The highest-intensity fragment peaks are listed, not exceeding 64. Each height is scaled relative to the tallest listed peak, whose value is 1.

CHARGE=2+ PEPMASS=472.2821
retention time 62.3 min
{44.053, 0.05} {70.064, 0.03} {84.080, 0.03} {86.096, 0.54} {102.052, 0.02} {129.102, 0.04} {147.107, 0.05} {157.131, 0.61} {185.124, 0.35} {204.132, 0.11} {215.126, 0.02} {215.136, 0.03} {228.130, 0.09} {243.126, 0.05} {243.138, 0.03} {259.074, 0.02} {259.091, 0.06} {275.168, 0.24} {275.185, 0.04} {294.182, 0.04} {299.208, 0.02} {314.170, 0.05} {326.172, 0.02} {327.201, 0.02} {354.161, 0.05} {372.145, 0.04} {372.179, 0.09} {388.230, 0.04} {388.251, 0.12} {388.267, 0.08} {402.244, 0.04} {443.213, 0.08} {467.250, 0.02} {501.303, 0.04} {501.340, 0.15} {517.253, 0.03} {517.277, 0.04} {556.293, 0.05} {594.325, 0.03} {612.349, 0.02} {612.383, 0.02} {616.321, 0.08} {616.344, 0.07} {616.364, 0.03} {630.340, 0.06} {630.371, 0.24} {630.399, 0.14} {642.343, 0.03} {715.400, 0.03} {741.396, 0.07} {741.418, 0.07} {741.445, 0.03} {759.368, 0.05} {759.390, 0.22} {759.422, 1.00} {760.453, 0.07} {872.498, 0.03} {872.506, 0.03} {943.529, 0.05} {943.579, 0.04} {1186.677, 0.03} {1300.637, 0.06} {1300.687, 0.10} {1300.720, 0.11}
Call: ALEEILAGK
P(correct): 99%
Calculated mass: 942.5386 Da | Mass error: +11.7 ppm | Explained intensity: 66% | From protein: DNA-directed RNA polymerase subunit omega (rpoZ, A5VKQ8) | Residues: 51-59 | Neutral mass: 942.550 Da | Residues whose order the peaks leave open: none
Fragment assignments:
  84.080 K-NH3 immonium
  86.096 L/I immonium
  102.052 E immonium
  129.102 y1-H2O
  147.107 y1
  157.131 a2
  185.124 b2
  204.132 y2
  259.091 int EE
  275.168 y3
  314.170 b3
  354.161 int LEE-H2O
  372.179 int LEE
  388.251 y4
  443.213 b4
  501.340 y5
  556.293 b5
  612.383 y6-H2O
  630.371 y6
  741.418 y7-H2O
  759.422 y7
  872.506 y8
  943.529 p

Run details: Experimental condition: organism: Lactobacillus reuteri; strain: ATCC 23272; material: cell pellet; time: 60 h growth; medium: MRS broth, anaerobic. Digestion: trypsin. Data acquired on TripleTOF 5600.